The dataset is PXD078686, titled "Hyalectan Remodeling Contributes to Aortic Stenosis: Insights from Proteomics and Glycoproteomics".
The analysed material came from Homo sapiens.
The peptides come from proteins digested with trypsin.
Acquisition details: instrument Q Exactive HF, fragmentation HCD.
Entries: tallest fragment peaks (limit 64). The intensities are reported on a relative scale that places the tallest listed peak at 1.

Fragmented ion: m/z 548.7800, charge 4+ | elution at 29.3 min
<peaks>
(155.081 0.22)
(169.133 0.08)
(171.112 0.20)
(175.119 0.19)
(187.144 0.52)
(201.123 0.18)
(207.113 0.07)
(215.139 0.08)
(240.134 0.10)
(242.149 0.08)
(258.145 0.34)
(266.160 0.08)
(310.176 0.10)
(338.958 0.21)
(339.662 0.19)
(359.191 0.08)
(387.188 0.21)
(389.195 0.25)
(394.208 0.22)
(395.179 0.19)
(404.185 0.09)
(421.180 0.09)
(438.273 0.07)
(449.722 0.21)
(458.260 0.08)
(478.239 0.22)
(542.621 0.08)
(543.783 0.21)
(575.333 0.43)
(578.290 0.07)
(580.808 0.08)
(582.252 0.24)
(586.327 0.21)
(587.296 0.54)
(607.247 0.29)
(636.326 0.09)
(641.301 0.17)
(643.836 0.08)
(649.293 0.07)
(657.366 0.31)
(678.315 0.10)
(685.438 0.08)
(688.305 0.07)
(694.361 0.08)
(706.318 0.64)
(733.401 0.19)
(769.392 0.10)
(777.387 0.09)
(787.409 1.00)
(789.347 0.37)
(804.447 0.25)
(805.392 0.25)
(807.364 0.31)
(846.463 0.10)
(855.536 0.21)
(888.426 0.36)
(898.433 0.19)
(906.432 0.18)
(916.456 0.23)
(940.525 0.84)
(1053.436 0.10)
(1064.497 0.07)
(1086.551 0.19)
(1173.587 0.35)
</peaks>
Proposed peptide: VPGHEEGVTISGLEPDHKYK
Confidence: very strong
Modified residues: none; Elemental formula: C97H150N26O32; Monoisotopic mass: 2191.0909 Da; Organism: Homo sapiens; Precursor neutral mass: 2191.091 Da; Order not fixed by the main ion series: V1-E6, G12-L13, P15-D16, Y19-K20
Peaks accounted for: y2+ (310.18), y3+ (438.27), y4+ (575.33), y6+ (787.41), y6++ (394.21), y7+ (916.46), y9+ (1086.55), y9++ (543.78), y10+ (1173.59), y10++ (587.30), y11++ (643.84), y12++ (694.36), b6+ (649.29), b7+ (706.32), b8+ (805.39), b9+ (906.43), y6-H2O+ (769.39), y7-H2O+ (898.43), y7-H2O++ (449.72), y10-H2O++ (578.29), b7-H2O+ (688.31), b9-H2O+ (888.43), a2+ (169.13), a8+ (777.39), internal PG (155.08), internal GL (171.11), internal TI-CO (187.14), internal VT (201.12), internal TI (215.14), internal GVT-H2O (240.13), internal GVT (258.15), internal HK (266.16), internal TISG (359.19), internal EGVT (387.19), internal PGHE (421.18), internal PDHK (478.24), internal PGHEEG (607.25), internal PDHKY (641.30)